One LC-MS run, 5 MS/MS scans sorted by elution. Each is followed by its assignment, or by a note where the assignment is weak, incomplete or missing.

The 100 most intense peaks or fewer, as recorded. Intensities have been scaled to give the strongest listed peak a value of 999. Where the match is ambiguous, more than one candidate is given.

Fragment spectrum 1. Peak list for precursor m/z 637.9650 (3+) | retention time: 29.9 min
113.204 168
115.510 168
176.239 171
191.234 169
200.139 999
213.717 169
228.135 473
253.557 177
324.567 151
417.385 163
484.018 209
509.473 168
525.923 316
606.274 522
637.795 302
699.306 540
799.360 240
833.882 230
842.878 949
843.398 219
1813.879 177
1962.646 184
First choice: NLSTVGEHSSGHQ(deam)QSTNK - less likely, 30%; NLSTVGEHSSGHQQSTN(deam)K - less likely, 30%; NLSTVGEHSSGHQQ(deam)STNK - less likely, 25%
The fragments leave the site open.
Protein's organism: Saccharomyces cerevisiae
Matched peaks for the first candidate: 843.398 y7 | 606.274 y11^2+ | 699.306 y13^2+ | 799.360 y15^2+ | 842.878 y16^2+ | 228.135 b2 | 833.882 y16-H2O^2+ | 200.139 a2

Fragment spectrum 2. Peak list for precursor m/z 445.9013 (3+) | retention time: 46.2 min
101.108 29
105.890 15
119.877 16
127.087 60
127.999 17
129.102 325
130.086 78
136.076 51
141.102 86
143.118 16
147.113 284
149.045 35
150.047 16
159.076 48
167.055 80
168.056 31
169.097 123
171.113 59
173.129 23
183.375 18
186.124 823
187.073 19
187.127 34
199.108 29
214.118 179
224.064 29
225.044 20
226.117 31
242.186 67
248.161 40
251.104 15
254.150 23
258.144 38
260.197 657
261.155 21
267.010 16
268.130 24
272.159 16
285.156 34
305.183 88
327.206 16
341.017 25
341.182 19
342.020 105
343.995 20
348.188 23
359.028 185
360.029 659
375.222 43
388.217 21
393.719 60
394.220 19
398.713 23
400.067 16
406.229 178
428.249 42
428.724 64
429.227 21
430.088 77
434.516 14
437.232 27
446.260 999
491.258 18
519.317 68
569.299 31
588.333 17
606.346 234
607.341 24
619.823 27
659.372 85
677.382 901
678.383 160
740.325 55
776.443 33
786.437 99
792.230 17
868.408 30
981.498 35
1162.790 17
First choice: PTGVLKDNYSNK - highly likely, 90%
PTMs: none
Molecular formula: C58H94N16O20
Protein's organism: Saccharomyces cerevisiae
Matched peaks: 147.113 y1 | 261.155 y2 | 348.188 y3 | 740.325 y6 | 868.408 y7 | 981.498 y8 | 491.258 y8^2+ | 569.299 y10^2+ | 619.823 y11^2+ | 199.108 b2 | 129.102 y1-H2O | 130.086 y1-NH3 | 171.113 a2 | 101.108 immonium K | 136.076 immonium Y

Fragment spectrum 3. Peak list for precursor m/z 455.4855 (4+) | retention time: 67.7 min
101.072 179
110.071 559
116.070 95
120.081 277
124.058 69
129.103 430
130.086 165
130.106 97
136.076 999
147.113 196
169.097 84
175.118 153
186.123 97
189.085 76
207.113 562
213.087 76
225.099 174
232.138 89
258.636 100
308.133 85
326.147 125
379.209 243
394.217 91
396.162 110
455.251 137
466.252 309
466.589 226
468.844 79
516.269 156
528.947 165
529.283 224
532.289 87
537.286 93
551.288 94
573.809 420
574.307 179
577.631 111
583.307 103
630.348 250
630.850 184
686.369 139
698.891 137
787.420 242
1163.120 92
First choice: AYTSHLSSK(cam)TGLHFGR - more likely than not, 70%
Matched peaks: 175.118 y1 | 232.138 y2 | 379.209 y3 | 516.269 y4 | 258.636 y4^2+ | 686.369 y6 | 787.420 y7 | 394.217 y7^2+ | 573.809 y10^2+ | 630.348 y11^2+ | 466.252 y12^3+ | 528.947 y14^3+ | 583.307 y15^3+ | 207.113 a2 | 225.099 int. SH | 326.147 int. TSH | 110.071 immonium H | 120.081 immonium F | 136.076 immonium Y | 466.589 y12^3+ isotope | 529.283 y14^3+ isotope | 574.307 y10^2+ isotope | 630.850 y11^2+ isotope

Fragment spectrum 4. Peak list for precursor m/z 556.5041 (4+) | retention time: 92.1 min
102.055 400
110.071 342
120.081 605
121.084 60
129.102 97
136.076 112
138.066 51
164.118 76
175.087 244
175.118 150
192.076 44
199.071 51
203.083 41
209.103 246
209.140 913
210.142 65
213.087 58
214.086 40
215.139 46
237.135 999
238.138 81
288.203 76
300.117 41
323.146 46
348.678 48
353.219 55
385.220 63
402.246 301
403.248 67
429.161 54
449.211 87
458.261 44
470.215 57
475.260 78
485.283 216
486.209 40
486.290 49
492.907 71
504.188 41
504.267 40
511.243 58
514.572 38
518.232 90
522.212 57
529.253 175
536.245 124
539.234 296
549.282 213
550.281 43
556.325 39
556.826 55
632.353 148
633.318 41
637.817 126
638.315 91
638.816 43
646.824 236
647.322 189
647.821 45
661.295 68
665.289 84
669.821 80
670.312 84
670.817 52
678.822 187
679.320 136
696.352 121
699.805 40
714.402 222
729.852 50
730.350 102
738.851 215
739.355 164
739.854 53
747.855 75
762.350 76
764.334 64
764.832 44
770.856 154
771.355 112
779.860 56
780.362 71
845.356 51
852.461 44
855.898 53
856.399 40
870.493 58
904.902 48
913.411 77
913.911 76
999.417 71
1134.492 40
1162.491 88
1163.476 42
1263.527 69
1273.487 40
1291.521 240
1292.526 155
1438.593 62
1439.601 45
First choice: HVPDSEW(ox)PRDYEFM(ox)NIR - more likely than not, 75%
Matched peaks: 175.118 y1 | 288.203 y2 | 402.246 y3 | 549.282 y4 | 696.352 y5 | 348.678 y5^2+ | 678.822 y10^2+ | 779.860 y11^2+ | 237.135 b2 | 449.211 b4 | 536.245 b5 | 665.289 b6 | 699.805 b11^2+ | 764.334 b12^2+ | 385.220 y3-NH3 | 485.283 y4-CH4SO | 632.353 y5-CH4SO | 646.824 y10-CH4SO^2+ | 669.821 y10-H2O^2+ | 670.312 y10-NH3^2+ | 747.855 y11-CH4SO^2+ | 770.856 y11-H2O^2+ | 518.232 b5-H2O | 209.140 a2 | 213.087 int. PD | 300.117 int. PDS | 429.161 int. PDSE | 661.295 int. PRDYE | 102.055 immonium E | 110.071 immonium H | 120.081 immonium F | 136.076 immonium Y | 121.084 immonium F isotope | 210.142 a2 isotope | 238.138 b2 isotope | 403.248 y3 isotope | 486.290 y4-CH4SO isotope | 550.281 y4 isotope | 647.322 y10-CH4SO^2+ isotope | 647.821 y10-CH4SO^2+ 2nd isotope | 670.817 y10-NH3^2+ isotope | 679.320 y10^2+ isotope | 764.832 b12^2+ isotope | 771.355 y11-H2O^2+ isotope | 780.362 y11^2+ isotope

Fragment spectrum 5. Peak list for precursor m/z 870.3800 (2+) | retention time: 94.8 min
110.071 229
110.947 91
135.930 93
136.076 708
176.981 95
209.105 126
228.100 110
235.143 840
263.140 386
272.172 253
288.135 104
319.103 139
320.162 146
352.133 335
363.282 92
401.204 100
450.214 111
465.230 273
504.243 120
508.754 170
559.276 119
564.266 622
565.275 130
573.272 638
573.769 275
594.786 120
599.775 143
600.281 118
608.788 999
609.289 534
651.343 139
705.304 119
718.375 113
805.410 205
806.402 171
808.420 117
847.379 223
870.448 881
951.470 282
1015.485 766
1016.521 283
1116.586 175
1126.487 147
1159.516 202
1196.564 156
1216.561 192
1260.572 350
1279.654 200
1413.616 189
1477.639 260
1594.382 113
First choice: YVGC(cam)TGSPAGSHTIM(ox)W - more likely than not, 70%; YVGC(cam)TGSPAGSHTIMW(ox) - less likely, 15%
The fragments leave the site open.
Protein's organism: Saccharomyces cerevisiae
Matched peaks for the first candidate: 352.133 y2 | 847.379 y7 | 1159.516 y11 | 1260.572 y12 | 1477.639 y14 | 263.140 b2 | 320.162 b3 | 288.135 y2-CH4SO | 951.470 y9-CH4SO | 235.143 a2 | 450.214 int. PAGSH | 110.071 immonium H | 136.076 immonium Y

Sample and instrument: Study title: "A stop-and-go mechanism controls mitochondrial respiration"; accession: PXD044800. organism=Saccharomyces cerevisiae. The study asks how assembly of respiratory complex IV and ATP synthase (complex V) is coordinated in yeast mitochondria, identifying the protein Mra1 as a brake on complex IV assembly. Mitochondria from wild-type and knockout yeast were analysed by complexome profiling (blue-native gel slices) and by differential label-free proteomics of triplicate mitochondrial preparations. Experimental condition: material: mitochondria. Enzyme: trypsin. The instrument was Orbitrap Exploris 480.